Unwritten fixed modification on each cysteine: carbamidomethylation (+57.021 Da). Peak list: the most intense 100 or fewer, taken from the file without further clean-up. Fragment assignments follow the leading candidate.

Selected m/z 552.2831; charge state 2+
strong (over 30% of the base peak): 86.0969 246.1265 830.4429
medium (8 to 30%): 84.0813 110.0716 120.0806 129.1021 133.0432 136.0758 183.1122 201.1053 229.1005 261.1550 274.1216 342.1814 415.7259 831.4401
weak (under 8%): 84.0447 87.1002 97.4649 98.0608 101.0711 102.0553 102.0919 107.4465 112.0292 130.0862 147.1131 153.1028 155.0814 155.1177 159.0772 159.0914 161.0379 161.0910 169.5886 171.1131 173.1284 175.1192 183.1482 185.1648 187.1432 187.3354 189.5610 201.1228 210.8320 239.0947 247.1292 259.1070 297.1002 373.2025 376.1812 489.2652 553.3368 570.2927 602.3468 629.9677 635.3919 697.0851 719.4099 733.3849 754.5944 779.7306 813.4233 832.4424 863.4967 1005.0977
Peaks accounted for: 147.1131 y_1 +K | 261.1550 y_2 +N | 376.1812 y_3 +D | 489.2652 y_4 +L | 602.3468 y_5 +I | 733.3849 y_6 +M | 830.4429 y_7 +P | 415.7259 y_7 2+ | 274.1216 b_2 +CL | 129.1021 y_1-H2O | 130.0862 y_1-NH3 | 813.4233 y_7-NH3 | 133.0432 a_1 | 246.1265 a_2 | 201.1053 internal PM-CO | 229.1005 internal PM | 342.1814 internal LPM | 570.2927 internal PMILD | 84.0813 immonium K-NH3 | 86.0969 immonium L/I | 87.1002 immonium L/I M+1 | 247.1292 a_2 M+1 | 831.4401 y_7 M+1 | 832.4424 y_7 M+2
Sequence: CLPMILDNK
Probability correct: 99%
PTMs: only the fixed ones | Formula: C47H82N12O14S2 | Calculated mass: 1102.5515 Da | Explained intensity: 68% | Protein: Condensin-2 complex subunit G2 (NCAPG2, Q86XI2) | Organism: Homo sapiens | Measured neutral mass: 1102.552 Da | Order not fixed by the main ion series: C1-L2

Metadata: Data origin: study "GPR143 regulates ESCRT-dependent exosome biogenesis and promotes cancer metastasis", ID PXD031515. Sample species: Homo sapiens. The mass spectrometer used for acquisition was Q Exactive.